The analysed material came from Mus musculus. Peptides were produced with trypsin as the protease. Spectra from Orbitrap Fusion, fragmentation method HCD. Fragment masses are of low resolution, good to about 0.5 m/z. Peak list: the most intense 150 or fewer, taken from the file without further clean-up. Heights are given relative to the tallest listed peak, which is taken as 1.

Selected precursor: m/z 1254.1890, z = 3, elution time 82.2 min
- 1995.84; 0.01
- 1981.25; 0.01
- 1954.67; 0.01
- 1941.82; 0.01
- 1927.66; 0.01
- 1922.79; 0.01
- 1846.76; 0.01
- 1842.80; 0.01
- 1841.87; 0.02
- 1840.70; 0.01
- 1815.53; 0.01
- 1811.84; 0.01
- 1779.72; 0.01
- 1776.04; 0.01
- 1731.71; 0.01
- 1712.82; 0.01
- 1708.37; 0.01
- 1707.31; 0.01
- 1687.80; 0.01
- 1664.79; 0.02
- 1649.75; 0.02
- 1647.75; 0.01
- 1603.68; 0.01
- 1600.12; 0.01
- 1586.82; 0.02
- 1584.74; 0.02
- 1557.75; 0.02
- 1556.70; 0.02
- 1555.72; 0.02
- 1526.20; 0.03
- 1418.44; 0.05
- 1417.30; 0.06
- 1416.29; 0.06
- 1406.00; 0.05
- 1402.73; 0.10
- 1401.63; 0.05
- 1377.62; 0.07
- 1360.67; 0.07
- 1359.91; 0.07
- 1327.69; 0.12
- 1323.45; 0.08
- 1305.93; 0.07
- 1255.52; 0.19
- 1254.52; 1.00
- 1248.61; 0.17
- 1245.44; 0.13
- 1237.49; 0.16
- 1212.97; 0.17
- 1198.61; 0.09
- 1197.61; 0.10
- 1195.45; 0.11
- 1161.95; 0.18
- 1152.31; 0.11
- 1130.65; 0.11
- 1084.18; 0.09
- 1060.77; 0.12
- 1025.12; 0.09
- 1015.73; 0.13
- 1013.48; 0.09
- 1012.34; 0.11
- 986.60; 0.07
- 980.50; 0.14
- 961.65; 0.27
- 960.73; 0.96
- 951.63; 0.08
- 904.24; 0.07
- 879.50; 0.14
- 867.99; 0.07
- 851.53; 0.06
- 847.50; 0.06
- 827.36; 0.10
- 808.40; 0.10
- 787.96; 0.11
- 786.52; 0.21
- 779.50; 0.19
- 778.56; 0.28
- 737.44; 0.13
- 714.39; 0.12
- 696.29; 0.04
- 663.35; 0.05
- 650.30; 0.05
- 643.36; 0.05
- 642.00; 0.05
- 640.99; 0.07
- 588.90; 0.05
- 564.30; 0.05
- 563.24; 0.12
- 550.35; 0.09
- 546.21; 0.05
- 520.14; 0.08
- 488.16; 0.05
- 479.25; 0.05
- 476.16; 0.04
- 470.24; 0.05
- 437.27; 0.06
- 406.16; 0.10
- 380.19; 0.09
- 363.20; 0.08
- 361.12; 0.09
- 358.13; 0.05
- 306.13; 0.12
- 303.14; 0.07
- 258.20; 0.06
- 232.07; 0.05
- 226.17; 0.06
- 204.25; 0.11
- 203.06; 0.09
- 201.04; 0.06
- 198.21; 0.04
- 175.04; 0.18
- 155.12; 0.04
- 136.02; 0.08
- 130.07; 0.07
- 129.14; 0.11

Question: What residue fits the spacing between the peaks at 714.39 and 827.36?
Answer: That is a gap of 112.97, so it matches leucine or isoleucine (L/I) (residue mass 113.08).

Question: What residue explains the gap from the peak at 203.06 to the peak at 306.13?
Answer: Observed difference: 103.07. Matching residue: cysteine (C). Residue mass: 103.01.

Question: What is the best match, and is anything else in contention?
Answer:
  MACGAEFSMLMDCKGNLYSFGCPEYGQLGHNSDGK [99%]

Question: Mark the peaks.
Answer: y2 = 204.25; y4 = 406.16; y5 = 520.14; y7 = 714.39; y8 = 827.36; y10 = 1012.34; y13 = 1401.63; y23++ = 1237.49; y26++ = 1417.30; y28++ = 1526.20; b2 = 203.06; b3 = 306.13; b4 = 363.20; b6 = 563.24; y1-H2O = 129.14; y7-H2O = 696.29; a2 = 175.04; parent-H2O+++ = 1248.61; imm(Y) = 136.02; b6 isotope = 564.30; y10 isotope = 1013.48

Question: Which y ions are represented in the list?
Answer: y2, y4, y5, y7, y8, y10, y13, y23, y26 and y28.

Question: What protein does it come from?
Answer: Protein RCC2 (Rcc2, Q8BK67), residues 257 to 291.

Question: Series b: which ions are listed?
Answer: b2, b3, b4 and b6.

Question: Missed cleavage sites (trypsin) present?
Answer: 1 skipped, after K14.